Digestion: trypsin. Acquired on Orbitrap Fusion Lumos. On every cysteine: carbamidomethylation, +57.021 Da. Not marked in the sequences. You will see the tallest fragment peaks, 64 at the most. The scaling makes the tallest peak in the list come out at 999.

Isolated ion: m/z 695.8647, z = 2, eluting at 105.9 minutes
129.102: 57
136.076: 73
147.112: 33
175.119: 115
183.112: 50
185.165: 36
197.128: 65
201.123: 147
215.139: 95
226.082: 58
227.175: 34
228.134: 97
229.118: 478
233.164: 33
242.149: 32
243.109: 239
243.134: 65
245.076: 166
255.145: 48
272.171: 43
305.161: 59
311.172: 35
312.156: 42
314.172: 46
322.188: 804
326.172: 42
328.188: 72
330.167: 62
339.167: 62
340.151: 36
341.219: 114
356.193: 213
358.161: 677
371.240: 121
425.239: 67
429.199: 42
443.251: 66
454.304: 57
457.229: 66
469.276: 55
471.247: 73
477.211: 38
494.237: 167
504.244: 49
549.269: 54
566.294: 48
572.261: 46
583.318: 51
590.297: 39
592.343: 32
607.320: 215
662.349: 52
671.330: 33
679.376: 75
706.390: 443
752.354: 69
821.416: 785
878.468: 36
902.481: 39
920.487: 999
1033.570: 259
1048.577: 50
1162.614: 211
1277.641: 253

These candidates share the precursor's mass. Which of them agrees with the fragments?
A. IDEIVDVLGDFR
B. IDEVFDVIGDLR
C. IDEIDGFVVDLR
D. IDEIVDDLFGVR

A

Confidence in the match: 99%
Ions assigned:
920.487 → y8
322.188 → y2
821.416 → y7
358.161 → b3
229.118 → b2
706.390 → y6
1033.570 → y9
1277.641 → y11
607.320 → y5
1162.614 → y10
494.237 → y4
245.076 → internal DE
201.123 → a2
175.119 → y1
215.139 → internal EI-CO
471.247 → b4
328.188 → internal IVD
457.229 → internal DEIV
443.251 → a4
243.134 → internal EI
330.167 → a3
305.161 → y2-NH3
314.172 → internal VDV
902.481 → y8-H2O
590.297 → y5-NH3
477.211 → y4-NH3
340.151 → b3-H2O